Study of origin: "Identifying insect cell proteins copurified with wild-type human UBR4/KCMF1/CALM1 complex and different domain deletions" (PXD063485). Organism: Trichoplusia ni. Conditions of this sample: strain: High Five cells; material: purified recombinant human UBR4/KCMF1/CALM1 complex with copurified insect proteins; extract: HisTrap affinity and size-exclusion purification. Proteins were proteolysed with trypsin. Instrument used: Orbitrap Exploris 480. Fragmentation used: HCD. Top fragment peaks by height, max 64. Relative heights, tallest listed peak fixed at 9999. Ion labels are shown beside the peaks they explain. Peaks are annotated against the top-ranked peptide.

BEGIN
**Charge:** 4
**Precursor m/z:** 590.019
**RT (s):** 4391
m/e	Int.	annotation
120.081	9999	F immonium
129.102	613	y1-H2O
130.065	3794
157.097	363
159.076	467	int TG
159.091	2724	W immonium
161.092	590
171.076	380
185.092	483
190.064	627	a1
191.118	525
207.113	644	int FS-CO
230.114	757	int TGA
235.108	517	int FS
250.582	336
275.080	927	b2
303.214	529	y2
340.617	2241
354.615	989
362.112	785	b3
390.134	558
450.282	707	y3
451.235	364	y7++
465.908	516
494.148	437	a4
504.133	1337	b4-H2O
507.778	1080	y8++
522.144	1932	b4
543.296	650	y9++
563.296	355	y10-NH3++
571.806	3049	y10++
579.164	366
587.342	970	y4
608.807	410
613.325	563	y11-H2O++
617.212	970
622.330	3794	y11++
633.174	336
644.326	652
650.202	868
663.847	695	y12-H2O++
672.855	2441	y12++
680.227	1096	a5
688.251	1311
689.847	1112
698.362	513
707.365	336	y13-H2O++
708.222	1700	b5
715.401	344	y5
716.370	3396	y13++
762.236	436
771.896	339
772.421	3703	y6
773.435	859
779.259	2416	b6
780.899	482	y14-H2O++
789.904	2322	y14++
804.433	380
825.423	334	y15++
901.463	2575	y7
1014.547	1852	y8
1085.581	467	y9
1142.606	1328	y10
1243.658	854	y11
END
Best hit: [Carbamidomethyl]-C[Carbamidomethyl]GSC[Carbamidomethyl]WAFSTTGALEGQHFRK
ID confidence: 0.75
Precursor neutral mass: 2356.047 Da